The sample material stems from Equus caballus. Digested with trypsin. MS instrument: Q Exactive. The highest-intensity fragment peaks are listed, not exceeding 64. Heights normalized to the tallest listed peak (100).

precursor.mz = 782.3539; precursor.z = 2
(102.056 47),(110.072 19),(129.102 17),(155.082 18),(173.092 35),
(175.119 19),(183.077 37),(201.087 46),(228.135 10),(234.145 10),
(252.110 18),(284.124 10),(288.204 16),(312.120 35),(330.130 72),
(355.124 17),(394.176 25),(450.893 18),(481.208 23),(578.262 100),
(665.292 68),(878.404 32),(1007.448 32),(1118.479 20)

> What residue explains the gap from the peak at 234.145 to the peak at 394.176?
The two peaks differ by 160.031; this matches cysteine (C) with carbamidomethylation, residue mass 160.031.

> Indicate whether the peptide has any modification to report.
Yes. Modification entry: carbamidomethylation on C12.

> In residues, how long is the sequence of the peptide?
14 residues in total.

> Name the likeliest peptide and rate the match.
EAEVQENVSPSC[Carbamidomethyl]SK 99%

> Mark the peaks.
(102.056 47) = a_1,(110.072 19) = unknown,(129.102 17) = y_1-H2O,(155.082 18) = unknown,(173.092 35) = a_2,
(175.119 19) = unknown,(183.077 37) = b_2-H2O,(201.087 46) = b_2,(228.135 10) = internal VQ,(234.145 10) = y_2,
(252.110 18) = unknown,(284.124 10) = unknown,(288.204 16) = unknown,(312.120 35) = b_3-H2O,(330.130 72) = b_3,
(355.124 17) = unknown,(394.176 25) = y_3,(450.893 18) = unknown,(481.208 23) = y_4,(578.262 100) = y_5,
(665.292 68) = y_6,(878.404 32) = y_8,(1007.448 32) = y_9,(1118.479 20) = y_10-NH3

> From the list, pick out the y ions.
y2, y3, y4, y5, y6, y8 and y9.

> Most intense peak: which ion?
The annotation at m/z 578.262 is y_5, which stands for the last 5 residues (PSCSK), charge 1+.

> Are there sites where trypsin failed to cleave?
No, none.